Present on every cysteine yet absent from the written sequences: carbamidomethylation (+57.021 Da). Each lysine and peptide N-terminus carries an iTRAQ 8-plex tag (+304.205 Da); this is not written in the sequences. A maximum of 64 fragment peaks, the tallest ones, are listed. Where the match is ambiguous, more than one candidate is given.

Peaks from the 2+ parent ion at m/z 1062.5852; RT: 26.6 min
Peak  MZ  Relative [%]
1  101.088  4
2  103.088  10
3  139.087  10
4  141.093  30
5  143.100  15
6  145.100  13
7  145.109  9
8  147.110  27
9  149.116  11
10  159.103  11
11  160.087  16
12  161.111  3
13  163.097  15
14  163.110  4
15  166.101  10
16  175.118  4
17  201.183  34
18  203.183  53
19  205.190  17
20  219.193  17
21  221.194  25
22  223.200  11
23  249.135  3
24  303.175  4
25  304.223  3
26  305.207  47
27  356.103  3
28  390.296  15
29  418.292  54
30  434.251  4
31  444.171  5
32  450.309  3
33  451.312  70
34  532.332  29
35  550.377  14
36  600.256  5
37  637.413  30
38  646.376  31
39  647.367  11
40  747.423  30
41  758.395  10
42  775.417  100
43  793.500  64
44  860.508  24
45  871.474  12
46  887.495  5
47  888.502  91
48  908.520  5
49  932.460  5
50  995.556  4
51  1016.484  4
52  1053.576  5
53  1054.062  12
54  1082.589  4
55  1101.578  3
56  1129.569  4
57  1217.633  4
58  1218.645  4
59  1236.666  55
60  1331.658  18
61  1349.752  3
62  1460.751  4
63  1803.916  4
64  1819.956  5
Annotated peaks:
m/z 451.312: y1 +K
m/z 550.377: y2 +V
m/z 637.413: y3 +S
m/z 793.500: y5 +GV
m/z 908.520: y6 +N[+0.9840]
m/z 995.556: y7 +S
m/z 1082.589: y8 +S
m/z 1236.666: y10 +PG
m/z 1349.752: y11 +L
m/z 418.292: b1 +L
m/z 532.332: b2 +N
m/z 646.376: b3 +N
m/z 775.417: b4 +E
m/z 888.502: b5 +L
m/z 1331.658: b10
m/z 1218.645: y10-H2O
m/z 1460.751: y12-H2O
m/z 758.395: b4-NH3
m/z 871.474: b5-NH3
m/z 390.296: a1
m/z 747.423: a4
m/z 860.508: a5
m/z 1053.576: parent-H2O++
m/z 1054.062: parent-NH3++
m/z 444.171: int(PGSSN[+0.9840])
m/z 305.207: intact tag
Proposed peptide: LNNELPGSSN[+0.9840]GVSVK, probability 99%
Formula: C77[13C]14H154N24[15N]2O31; Share of listed intensity explained: 64%; Backbone bonds with an ion: 12 of 14; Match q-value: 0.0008; Taxon: Microcystis aeruginosa

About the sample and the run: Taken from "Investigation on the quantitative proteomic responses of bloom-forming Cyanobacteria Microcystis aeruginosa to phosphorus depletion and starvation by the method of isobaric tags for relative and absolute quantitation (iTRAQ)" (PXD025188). The material is from Microcystis aeruginosa. The sample: strain: FACHB-905; material: cells; medium: BG-11 with varied phosphorus; time: 7 days; mixed conditions: phosphorus 5.4 mg/L (2 replicates), 0.054 mg/L (3 replicates), 0 mg/L (3 replicates); fraction: SCX fraction 10. Cleaved with trypsin. Mass spectrometer Q Exactive HF, fragmentation HCD.